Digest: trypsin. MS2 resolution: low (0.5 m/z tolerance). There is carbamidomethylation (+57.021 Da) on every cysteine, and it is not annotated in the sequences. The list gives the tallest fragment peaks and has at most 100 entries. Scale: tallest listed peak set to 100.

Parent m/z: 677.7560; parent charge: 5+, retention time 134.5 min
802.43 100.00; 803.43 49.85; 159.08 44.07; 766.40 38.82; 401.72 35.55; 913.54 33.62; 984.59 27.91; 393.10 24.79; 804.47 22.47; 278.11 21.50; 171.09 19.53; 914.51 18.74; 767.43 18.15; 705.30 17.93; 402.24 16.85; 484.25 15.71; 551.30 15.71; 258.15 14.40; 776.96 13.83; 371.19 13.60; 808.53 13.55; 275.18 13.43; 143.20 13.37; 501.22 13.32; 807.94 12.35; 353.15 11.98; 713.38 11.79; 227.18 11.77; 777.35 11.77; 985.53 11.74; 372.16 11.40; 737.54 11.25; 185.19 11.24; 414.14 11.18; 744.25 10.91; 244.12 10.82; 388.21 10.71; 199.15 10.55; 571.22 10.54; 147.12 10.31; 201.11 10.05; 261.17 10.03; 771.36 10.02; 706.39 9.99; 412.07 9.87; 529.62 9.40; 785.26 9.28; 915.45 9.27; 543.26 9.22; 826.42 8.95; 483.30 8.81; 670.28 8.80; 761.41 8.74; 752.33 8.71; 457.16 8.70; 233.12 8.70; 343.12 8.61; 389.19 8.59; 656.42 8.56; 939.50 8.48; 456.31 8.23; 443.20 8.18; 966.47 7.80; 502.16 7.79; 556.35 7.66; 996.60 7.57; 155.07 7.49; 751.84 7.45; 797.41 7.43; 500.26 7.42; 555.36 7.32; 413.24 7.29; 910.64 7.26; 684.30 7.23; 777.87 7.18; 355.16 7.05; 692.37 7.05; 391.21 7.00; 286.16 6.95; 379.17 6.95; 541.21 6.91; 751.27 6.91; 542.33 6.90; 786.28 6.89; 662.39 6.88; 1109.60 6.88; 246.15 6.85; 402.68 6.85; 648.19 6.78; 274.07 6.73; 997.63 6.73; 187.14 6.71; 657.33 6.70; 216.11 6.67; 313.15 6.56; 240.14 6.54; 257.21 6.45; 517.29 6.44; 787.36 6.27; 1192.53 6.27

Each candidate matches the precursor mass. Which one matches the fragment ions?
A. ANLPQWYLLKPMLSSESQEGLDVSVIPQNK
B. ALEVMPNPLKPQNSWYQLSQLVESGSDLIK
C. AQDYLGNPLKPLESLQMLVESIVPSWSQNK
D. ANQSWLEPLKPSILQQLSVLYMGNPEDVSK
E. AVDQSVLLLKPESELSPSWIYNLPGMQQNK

E; AVDQSVLLLKPESELSPSWIYNLPGMQQNK.

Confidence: 99%
Annotation:
143.20  a2
147.12  y1
159.08  imm. W
171.09  b2
244.12  y2-NH3
258.15  a3
261.17  y2
286.16  b3
353.15  y6++
371.19  y3-H2O
401.72  y7++
414.14  b4
483.30  b5-H2O
484.25  b5-NH3
500.26  y4-NH3
501.22  b5
517.29  y4
648.19  y5
705.30  y6
706.39  y6 isotope
713.38  b7
785.26  y7-NH3
802.43  y7
803.43  y7 isotope
808.53  b8-H2O
826.42  b8
939.50  b9
1192.53  y10